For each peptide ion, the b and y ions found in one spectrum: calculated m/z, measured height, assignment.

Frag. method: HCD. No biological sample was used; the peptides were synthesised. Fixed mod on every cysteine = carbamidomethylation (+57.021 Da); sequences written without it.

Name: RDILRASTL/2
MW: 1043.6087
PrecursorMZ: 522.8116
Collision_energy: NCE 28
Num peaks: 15
132.102 467 y1
233.150 365 y2
272.135 890 b2
320.182 86 y3
327.706 665 b5(2+)
363.224 182 b6(2+)
385.219 111 b3
406.741 354 b7(2+)
457.264 967 b8(2+)
498.303 204 b4
547.320 120 y5
660.404 188 y6
773.488 999 y7
888.515 604 y8
913.521 225 b8

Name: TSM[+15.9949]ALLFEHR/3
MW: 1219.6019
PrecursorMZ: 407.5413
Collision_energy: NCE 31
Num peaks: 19
156.593 62 y2(2+)
175.119 368 y1
189.087 135 b2
294.648 118 y4(2+)
312.178 729 y2
336.122 91 b3
351.190 118 y5(2+)
407.159 174 b4
407.732 76 y6(2+)
441.220 483 y3
443.251 69 y7(2+)
516.768 30 y8(2+)
520.244 62 b5
560.284 13 y9(2+)
588.289 999 y4
633.328 11 b6
701.373 693 y5
814.457 259 y6
885.494 251 y7

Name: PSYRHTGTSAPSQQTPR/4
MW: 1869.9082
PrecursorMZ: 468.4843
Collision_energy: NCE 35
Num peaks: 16
175.119 325 y1
185.092 109 b2
272.172 327 y2
373.219 393 y3
400.196 110 b7(2+)
407.214 106 y7(2+)
414.867 108 b12(3+)
450.720 310 b8(2+)
494.236 620 b9(2+)
501.278 827 y4
529.754 999 b10(2+)
578.281 105 b11(2+)
621.797 114 b12(2+)
629.337 240 y5
716.369 138 y6
1058.501 172 b10

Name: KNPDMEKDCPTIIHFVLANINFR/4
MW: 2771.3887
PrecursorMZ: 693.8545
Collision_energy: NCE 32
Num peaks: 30
175.119 509 y1
243.145 219 b2
322.187 83 y2
436.230 176 y3
455.225 102 b4
479.719 63 b8(2+)
549.314 109 y4
559.734 92 b9(2+)
560.601 781 b14(3+)
609.624 348 b15(3+)
615.841 291 y10(2+)
642.646 112 b16(3+)
658.784 79 b11(2+)
663.357 465 y5
715.308 291 b6
715.326 291 b12(2+)
734.394 670 y6
771.868 382 b13(2+)
773.398 141 y19(3+)
827.975 312 y14(2+)
840.398 403 b14(2+)
843.403 142 b7
844.091 685 y21(3+)
847.478 999 y7
882.105 161 y22(3+)
907.990 186 y15(2+)
946.547 616 y8
965.504 150 y16(2+)
1093.615 336 y9
1230.674 100 y10